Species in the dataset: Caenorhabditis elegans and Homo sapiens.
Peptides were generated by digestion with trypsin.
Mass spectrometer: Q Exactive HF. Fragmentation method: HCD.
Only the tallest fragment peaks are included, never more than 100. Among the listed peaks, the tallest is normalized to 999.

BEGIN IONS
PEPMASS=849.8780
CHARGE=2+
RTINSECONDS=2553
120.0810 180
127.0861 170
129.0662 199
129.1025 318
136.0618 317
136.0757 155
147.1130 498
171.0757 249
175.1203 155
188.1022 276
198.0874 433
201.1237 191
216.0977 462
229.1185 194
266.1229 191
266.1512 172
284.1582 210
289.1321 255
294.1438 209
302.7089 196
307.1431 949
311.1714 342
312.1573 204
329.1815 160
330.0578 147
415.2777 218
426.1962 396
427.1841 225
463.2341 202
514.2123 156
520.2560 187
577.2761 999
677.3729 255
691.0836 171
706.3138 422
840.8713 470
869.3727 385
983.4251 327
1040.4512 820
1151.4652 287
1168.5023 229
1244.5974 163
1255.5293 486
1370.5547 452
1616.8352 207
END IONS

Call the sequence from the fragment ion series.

The precursor sits at m/z 849.8780 with charge 2+, so the neutral mass is 1697.741 Da.

y ions, from the C-terminus, starting at water plus a proton (19.018):
y1 147.1130: +128.0952 = K
y2 307.1431: +160.0301 = C(+57.02)
y 463.2341: +156.0910 = a gap consistent with R, or G + V
y 520.2560: +57.0219 = G
y 577.2761: +57.0201 = G
y 706.3138: +129.0377 = E
y 869.3727: +163.0589 = Y
y 983.4251: +114.0524 = N
y 1040.4512: +57.0261 = G
y 1168.5023: +128.0511 = Q
y 1255.5293: +87.0270 = S
y 1370.5547: +115.0254 = D
Subtract the last y ion from the whole peptide (MH+): 328.19 = residues not identified by this step

b series from the N-terminal end, starting value H+ (1.007):
b2 216.0977: +215.0904 = a gap consistent with N + T, or Q + S
b3 329.1815: +113.0838 = L/I

That gives [gap 215.0904]LDSQGNYEGG[gap 156.0910]C[Carbamidomethyl]K; these steps do not settle the rest. L is written for L/I.

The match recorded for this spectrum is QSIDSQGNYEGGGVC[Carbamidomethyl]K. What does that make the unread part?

QS accounts for the 215.0904 gap (calc. 215.091).
GV accounts for the 156.0910 gap (calc. 156.090).
Whole peptide: calculated 1697.732 Da, measured 1697.741.

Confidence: secure, 99%
Fragment annotation:
y1-H2O	129.10
imm(Y)	136.08
y1	147.11
a2	188.10
b2-H2O	198.09
SI internal	201.12
b2	216.10
ID internal	229.12
y2-H2O	289.13
y2	307.14
b3-H2O	311.17
b3-NH3	312.16
b3	329.18
b4-H2O	426.20
b4-NH3	427.18
y4	463.23
b5-NH3	514.21
y5	520.26
y6	577.28
y7	706.31
precursor-H2O 2+	840.87
y8	869.37
y9	983.43
y10	1040.45
y11-NH3	1151.47
y11	1168.50
y12	1255.53
y13	1370.55